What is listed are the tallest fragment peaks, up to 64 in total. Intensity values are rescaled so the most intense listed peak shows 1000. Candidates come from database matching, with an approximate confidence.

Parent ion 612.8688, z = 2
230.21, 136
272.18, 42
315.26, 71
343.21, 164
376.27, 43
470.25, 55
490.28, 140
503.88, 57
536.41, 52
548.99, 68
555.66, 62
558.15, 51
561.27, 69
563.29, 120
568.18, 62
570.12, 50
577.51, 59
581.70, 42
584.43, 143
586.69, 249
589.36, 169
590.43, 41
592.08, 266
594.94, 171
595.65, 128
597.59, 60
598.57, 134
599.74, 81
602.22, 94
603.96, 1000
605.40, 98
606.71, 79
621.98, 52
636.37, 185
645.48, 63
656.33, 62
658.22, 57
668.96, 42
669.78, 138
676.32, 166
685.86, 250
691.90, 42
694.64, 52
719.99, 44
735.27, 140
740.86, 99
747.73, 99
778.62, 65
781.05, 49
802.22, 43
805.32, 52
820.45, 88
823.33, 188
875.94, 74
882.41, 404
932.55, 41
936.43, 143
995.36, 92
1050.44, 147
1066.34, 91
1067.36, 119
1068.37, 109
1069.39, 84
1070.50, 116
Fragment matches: 603.96 -> p-H2O++, 882.41 -> y7+, 823.33 -> b5+, 636.37 -> y5+, 589.36 -> b3+, 676.32 -> b4+, 343.21 -> b1+, 1050.44 -> b7+, 936.43 -> b6+, 735.27 -> y6+, 490.28 -> b2+, 315.26 -> a1+, 561.27 -> a3+, 658.22 -> b4-H2O+, 805.32 -> b5-H2O+, 272.18 -> y2-NH3+, 590.43 -> b3+ isotope
Candidate peptides:
* [+229.1629]-LFVSFLNR	99%
Mods: a TMT 6/10/11-plex tag on the N-terminus | Chemical formula: C56[13C]4H94N13[15N]O13 | Precursor error: +0.1 ppm | From protein: Sphingomyelin phosphodiesterase 4 (Smpd4, Q6ZPR5) | Location: 443-450 | Neutral mass: 1223.723 Da | Order not fixed by the main ion series: none

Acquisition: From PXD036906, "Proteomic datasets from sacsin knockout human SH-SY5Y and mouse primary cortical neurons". The sample material stems from Mus musculus. Peptides were produced with trypsin as the protease. The experiment used CID for fragmentation. The fragment scans are low resolution (about ±0.5 m/z).